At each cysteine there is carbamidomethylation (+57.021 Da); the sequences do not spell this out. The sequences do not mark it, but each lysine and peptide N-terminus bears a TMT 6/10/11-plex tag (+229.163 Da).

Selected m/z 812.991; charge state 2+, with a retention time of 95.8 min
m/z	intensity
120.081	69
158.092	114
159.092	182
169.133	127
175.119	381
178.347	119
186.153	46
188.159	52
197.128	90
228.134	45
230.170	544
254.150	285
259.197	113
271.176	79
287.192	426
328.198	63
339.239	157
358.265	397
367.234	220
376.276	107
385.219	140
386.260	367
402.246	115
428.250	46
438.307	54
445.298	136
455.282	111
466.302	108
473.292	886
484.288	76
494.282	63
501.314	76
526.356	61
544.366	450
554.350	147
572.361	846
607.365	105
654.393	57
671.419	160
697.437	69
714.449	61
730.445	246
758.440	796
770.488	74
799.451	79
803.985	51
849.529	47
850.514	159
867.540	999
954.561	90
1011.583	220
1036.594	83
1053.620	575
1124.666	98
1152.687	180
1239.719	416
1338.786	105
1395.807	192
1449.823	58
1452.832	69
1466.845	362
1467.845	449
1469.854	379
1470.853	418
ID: GVSVWPVGLVGGLR
Confidence: 99%
Modifications: only the fixed ones | Cleavages seen: 11 of 13 | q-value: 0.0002 | Observed mass: 1623.967 Da | Residues the ladder does not order: G11-L13
Fragment assignments: 175.119 [y1]; 402.246 [y4]; 501.314 [y5]; 671.419 [y7]; 770.488 [y8]; 867.540 [y9]; 1053.620 [y10]; 1152.687 [y11]; 1239.719 [y12]; 1338.786 [y13]; 287.192 [b1]; 386.260 [b2]; 473.292 [b3]; 572.361 [b4]; 758.440 [b5]; 954.561 [b7]; 1011.583 [b8]; 1124.666 [b9]; 158.092 [y1-NH3]; 271.176 [y2-NH3]; 328.198 [y3-NH3]; 385.219 [y4-NH3]; 484.288 [y5-NH3]; 654.393 [y7-NH3]; 850.514 [y9-NH3]; 1036.594 [y10-NH3]; 455.282 [b3-H2O]; 554.350 [b4-H2O]; 259.197 [a1]; 358.265 [a2]; 445.298 [a3]; 544.366 [a4]; 730.445 [a5]; 803.985 [prec-H2O^2+]; 169.133 [int(PV-CO)]; 197.128 [int(PV)]; 228.134 [int(GGL)]; 254.150 [int(PVG)]; 367.234 [int(PVGL)]; 466.302 [int(PVGLV)]; 159.092 [W immonium]; 230.170 [tag ion]

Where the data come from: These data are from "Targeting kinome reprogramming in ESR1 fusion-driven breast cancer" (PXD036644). Organisms in this study: Homo sapiens and Mus musculus. Protease for the digest: trypsin. The peptide ions were fragmented by HCD; the mass spectrometer was LTQ Orbitrap.